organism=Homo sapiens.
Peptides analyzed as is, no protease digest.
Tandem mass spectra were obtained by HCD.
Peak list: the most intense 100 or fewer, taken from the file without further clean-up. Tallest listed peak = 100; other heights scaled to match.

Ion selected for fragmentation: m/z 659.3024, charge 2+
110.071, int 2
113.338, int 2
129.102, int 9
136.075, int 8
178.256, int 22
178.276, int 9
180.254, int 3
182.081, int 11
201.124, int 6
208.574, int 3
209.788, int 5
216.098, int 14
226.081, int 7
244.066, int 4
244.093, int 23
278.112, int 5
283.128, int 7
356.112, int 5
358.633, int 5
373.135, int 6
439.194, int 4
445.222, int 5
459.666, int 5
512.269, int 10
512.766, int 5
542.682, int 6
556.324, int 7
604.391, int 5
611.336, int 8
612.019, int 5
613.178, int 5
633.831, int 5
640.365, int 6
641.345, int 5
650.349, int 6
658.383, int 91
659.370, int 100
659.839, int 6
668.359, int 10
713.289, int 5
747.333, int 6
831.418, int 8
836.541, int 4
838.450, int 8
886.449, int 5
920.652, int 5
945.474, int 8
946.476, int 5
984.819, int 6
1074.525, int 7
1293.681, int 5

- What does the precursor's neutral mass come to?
  Multiplying (m/z − 1.00728) by 2 gives a neutral mass of 1316.590 Da.

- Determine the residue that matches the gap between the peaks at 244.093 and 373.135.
  gap=129.042; residue=glutamate (E); residue mass=129.043

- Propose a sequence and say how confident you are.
  NEENYGVKTTY
ID confidence: very high, 99%

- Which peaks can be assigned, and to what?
  244.09 [b2+], 216.10 [a2+], 182.08 [y1+], 668.36 [y6+], 512.27 [y4+], 831.42 [y7+], 611.34 [y5+], 136.08 [Imm-Y], 945.47 [y8+], 283.13 [y2+], 226.08 [b2-H2O+], 1074.53 [y9+], 373.14 [b3+], 650.35 [y6-H2O+], 946.48 [y8+ M+1], 278.11 [int. NY], 356.11 [b3-NH3+]

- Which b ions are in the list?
  b2 and b3.

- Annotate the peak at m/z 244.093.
  The peak at m/z 244.093 belongs to b2+, i.e. the first 2 residues (NE), charge 1+.